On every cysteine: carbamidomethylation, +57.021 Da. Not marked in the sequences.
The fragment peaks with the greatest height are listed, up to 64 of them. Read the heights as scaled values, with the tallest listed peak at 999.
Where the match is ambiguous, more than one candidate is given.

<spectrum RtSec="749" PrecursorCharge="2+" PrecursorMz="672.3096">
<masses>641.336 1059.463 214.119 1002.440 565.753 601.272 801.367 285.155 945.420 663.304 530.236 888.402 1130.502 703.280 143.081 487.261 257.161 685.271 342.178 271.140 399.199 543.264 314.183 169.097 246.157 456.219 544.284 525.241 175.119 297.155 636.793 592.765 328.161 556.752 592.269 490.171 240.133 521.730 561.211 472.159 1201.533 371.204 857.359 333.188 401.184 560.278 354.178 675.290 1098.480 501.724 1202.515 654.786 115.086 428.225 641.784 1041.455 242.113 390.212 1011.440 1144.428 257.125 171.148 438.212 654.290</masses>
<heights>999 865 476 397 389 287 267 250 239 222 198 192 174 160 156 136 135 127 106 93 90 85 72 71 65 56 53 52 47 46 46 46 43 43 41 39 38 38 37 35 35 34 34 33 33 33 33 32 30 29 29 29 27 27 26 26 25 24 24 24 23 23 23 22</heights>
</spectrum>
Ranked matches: {"AAAAGGGSCPGPGSAR": "almost certain"}
Molecular formula: C52H86N20O20S | Calculated monoisotopic mass: 1342.6048 Da | Mass error: -0.1 ppm | Share of listed intensity explained: 91% | Precursor neutral mass: 1342.605 Da
Peak annotations:
m/z 641.336: y7
m/z 1059.463: y12
m/z 214.119: b3
m/z 1002.440: y11
m/z 565.753: y13^2
m/z 601.272: y14^2
m/z 801.367: y8
m/z 285.155: b4
m/z 945.420: y10
m/z 663.304: precursor-H2O^2
m/z 530.236: y12^2
m/z 888.402: y9
m/z 1130.502: y13
m/z 703.280: b9
m/z 143.081: b2
m/z 487.261: y5
m/z 257.161: a4
m/z 685.271: b9-H2O
m/z 342.178: b5
m/z 271.140: internal-AAAG
m/z 399.199: b6
m/z 314.183: a5
m/z 246.157: y2
m/z 456.219: b7
m/z 544.284: y6
m/z 525.241: b8-H2O
m/z 175.119: y1
m/z 636.793: y15^2
m/z 592.765: y14-NH3^2
m/z 556.752: y13-H2O^2
m/z 592.269: y14-H2O^2
m/z 1201.533: y14
m/z 371.204: a6
m/z 857.359: b11
m/z 333.188: y3
m/z 401.184: y8^2
m/z 675.290: a9
m/z 501.724: y11^2
m/z 115.086: a2
m/z 428.225: a7
m/z 1041.455: y12-H2O
m/z 242.113: internal-PGS
m/z 390.212: y4
m/z 1011.440: b13
m/z 257.125: internal-AAGG
m/z 438.212: b7-H2O

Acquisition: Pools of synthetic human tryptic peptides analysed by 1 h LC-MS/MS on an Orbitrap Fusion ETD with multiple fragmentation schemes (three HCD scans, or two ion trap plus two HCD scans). Sample conditions: run type: standard. MS2 fragmentation method: HCD. Source: synthetic peptides.